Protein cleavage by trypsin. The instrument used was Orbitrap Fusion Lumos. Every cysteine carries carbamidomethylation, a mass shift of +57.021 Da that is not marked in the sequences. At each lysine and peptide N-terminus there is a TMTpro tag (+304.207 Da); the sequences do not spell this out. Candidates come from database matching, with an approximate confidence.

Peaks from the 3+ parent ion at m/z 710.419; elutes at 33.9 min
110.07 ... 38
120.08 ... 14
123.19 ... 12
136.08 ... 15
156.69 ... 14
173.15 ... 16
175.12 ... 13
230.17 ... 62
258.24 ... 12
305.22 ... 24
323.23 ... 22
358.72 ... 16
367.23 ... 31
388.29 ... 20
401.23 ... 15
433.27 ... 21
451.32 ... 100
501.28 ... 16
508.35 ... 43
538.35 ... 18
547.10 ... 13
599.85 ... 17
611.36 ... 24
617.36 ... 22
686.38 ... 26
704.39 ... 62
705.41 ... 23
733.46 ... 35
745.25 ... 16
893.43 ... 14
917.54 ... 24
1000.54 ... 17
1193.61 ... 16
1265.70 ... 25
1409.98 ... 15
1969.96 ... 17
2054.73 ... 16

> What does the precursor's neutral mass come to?
Subtract 1.00728 from the m/z and multiply the result by 3: 2128.235 Da.

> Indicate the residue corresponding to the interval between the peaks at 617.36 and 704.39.
The separation is 87.03, consistent with serine (S) at residue mass 87.03.

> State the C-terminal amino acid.
Lysine, symbol K.

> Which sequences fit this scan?
1. GAPSSPAAGVLPSPQGK, 90%

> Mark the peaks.
y1 = 451.32; b5 = 704.39; y2 = 508.35; y4 = 733.46; y4++ = 367.23; b5-H2O = 686.38; y6 = 917.54; whole tag = 305.22; b4 = 617.36; b2 = 433.27; b9 = 1000.54; y4-NH3++ = 358.72

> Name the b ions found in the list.
b2, b4, b5 and b9.

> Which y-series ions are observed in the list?
y1, y2, y4 and y6.